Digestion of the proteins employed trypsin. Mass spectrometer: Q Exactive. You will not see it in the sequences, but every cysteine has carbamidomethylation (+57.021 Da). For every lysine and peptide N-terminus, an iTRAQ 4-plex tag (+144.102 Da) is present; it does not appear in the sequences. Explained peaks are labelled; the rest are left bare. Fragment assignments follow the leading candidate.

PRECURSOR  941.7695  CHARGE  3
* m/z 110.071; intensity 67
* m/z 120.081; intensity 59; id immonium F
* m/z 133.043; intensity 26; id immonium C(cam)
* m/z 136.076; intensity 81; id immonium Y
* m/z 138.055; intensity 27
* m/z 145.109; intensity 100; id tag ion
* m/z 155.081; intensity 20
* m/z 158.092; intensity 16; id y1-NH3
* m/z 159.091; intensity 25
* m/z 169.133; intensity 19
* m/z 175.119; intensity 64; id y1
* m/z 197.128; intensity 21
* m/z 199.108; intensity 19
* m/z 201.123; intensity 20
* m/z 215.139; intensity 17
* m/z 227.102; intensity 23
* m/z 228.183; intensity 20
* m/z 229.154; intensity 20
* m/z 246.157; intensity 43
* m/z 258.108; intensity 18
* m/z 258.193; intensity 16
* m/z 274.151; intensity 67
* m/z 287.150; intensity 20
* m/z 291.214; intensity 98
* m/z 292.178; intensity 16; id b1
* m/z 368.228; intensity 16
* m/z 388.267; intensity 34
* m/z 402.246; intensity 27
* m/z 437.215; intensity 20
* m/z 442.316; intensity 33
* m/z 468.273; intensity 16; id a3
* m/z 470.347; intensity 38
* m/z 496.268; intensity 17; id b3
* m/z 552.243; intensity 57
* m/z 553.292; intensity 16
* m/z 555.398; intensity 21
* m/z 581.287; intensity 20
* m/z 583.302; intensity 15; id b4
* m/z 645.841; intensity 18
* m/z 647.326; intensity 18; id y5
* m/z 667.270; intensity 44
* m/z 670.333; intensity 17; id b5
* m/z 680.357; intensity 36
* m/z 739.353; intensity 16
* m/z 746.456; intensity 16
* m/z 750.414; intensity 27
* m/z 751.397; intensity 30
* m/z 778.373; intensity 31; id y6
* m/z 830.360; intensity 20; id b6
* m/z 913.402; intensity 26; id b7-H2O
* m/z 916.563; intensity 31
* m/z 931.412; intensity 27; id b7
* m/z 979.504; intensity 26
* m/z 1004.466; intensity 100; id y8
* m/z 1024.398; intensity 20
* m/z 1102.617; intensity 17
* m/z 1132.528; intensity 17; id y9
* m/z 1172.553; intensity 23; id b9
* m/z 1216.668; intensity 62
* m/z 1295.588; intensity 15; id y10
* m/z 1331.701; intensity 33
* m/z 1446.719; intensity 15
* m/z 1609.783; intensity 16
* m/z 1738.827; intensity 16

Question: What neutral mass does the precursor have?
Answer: 2822.287 Da, from (m/z − 1.00728) × 3.

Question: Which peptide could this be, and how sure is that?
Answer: FGFSSCTLQVEQYQPEMAQCLR, probability 99%

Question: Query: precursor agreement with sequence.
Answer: m/z calculated: 941.7722. Resulting error: -2.9 ppm.